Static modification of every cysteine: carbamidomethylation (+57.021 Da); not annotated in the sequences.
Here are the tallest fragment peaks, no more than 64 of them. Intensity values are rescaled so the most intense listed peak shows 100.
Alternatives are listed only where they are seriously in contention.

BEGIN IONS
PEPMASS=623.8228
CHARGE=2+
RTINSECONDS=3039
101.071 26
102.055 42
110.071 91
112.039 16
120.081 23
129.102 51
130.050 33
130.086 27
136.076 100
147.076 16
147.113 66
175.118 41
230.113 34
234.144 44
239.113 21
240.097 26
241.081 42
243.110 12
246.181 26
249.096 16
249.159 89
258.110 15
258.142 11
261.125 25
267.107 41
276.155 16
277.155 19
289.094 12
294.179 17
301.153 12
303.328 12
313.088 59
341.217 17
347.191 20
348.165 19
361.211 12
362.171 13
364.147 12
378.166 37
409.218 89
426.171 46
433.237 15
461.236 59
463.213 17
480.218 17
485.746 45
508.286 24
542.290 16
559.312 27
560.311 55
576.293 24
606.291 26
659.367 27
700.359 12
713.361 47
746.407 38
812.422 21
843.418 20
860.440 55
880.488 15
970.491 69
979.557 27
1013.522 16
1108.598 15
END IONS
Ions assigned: Imm-H (110.071) | y1-H2O (129.102) | y1-NH3 (130.086) | Imm-Y (136.076) | y1 (147.113) | y2 (234.144) | a2 (249.159) | int SAV (258.142) | b2 (277.155) | y4 (463.213) | int HLND (480.218) | y9++ (485.746) | y10++ (542.290) | y5 (576.293) | y6 (713.361) | y7 (812.422) | y9 (970.491)
Likeliest peptide: YLSAVHLNDSK (99%)
Precursor error: -3.4 ppm
Matched intensity: 37%
Bonds covered: 8 of 10
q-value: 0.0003

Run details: Protease for the digest: trypsin. Fragmentation method: HCD.